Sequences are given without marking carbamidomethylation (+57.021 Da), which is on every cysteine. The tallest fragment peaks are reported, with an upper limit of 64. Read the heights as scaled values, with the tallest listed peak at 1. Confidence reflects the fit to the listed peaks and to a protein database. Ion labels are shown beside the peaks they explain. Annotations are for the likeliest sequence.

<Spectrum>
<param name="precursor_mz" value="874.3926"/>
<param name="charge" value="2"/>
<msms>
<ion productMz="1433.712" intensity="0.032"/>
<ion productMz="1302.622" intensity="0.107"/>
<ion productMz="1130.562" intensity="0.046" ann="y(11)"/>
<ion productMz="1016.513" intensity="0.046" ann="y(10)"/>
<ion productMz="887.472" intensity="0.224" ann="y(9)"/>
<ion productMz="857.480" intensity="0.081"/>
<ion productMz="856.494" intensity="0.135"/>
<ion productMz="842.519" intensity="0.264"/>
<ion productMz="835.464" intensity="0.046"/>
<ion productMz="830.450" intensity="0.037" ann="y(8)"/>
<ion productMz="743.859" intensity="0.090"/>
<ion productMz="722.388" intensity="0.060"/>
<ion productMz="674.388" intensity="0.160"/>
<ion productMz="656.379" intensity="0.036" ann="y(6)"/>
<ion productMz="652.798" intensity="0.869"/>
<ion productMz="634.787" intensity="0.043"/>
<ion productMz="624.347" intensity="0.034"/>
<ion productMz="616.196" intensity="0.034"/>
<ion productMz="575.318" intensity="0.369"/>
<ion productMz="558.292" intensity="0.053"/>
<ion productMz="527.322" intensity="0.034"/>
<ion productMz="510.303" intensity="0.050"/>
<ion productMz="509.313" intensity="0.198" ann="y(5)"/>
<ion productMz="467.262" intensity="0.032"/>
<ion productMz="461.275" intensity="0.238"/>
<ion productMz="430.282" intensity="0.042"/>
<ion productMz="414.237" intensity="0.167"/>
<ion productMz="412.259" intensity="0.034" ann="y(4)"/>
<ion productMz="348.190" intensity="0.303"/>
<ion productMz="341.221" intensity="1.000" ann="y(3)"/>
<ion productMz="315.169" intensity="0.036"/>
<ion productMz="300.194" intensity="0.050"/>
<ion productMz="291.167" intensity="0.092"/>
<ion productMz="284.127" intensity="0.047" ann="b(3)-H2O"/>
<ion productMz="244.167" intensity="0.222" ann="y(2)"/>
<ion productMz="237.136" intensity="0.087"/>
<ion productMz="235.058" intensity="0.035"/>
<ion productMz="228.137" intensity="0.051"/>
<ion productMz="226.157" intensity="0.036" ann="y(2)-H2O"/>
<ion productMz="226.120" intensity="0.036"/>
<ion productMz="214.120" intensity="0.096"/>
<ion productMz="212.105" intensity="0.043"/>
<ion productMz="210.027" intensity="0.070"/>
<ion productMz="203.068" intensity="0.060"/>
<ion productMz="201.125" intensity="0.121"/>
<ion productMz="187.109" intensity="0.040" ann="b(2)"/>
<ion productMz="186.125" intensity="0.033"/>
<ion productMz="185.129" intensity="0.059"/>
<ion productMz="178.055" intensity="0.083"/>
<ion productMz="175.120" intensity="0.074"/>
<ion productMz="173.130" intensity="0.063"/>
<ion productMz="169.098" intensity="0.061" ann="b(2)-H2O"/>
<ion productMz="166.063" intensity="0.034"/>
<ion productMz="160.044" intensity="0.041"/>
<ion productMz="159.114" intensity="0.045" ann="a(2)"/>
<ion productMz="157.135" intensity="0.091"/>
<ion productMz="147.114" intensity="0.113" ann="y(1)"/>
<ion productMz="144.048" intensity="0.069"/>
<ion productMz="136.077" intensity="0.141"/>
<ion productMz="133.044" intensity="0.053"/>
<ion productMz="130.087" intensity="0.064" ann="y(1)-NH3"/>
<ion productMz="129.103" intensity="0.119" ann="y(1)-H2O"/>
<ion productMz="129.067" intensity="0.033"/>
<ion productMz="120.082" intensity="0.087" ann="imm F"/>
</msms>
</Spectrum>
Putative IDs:
#1 VSDSDNNEGSSFPAPPK [99%]
Mods: none | Chemical formula: C73H110N20O30 | Matched intensity: 34% | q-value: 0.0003 | Precursor neutral mass: 1746.771 Da

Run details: Sampled organism(s): Homo sapiens. Conditions of this sample: strain: Jurkat clone E6-1; material: cells; medium: RPMI-1640 with 10% FBS. Protease for the digest: trypsin. Measured on Q Exactive. The software merged each recognised isotope cluster into one peak at charge 1.